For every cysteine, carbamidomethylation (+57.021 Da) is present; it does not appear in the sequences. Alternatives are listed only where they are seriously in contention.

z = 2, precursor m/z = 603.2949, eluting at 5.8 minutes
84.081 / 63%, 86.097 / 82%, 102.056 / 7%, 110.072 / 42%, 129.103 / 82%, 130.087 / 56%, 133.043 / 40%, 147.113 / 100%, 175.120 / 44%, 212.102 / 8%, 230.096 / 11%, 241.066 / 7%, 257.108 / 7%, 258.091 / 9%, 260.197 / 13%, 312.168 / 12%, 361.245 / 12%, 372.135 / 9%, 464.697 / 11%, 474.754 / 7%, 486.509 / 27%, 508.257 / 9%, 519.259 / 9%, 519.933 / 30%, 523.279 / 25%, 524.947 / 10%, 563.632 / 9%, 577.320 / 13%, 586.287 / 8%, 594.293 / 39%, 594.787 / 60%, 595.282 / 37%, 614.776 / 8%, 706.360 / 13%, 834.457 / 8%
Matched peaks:
147.11	y1 +K
260.20	y2 +I
361.25	y3 +T
577.32	y5 +SE
706.36	y6 +E
834.46	y7 +K
474.75	y8++ +N
523.28	y9++ +P
258.09	b2 +CP
372.14	b3 +N
129.10	y1-H2O
130.09	y1-NH3
464.70	b8-H2O++
133.04	a1
230.10	a2
594.29	prec-H2O++
594.79	prec-NH3++
212.10	internal PN
84.08	K-NH3 immonium
86.10	L/I immonium
102.06	E immonium
Candidates, best first:
#1 CPNKESETIK	firm, 99%
PTMs: only the fixed ones | Bonds covered: 8 of 9 | Protein: Integrin beta-1 (Itgb1, P09055) | Residues: 435-444 | Residues the ladder does not order: S6-E7

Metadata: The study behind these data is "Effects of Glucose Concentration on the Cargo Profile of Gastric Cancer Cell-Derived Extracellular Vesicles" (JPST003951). The sample analysed here came from Mus musculus. Recorded for this sample: strain: GAN-KP gastric cancer cells; material: extracellular vesicles from conditioned medium. The peptides result from digestion with trypsin. Data acquired on Q Exactive.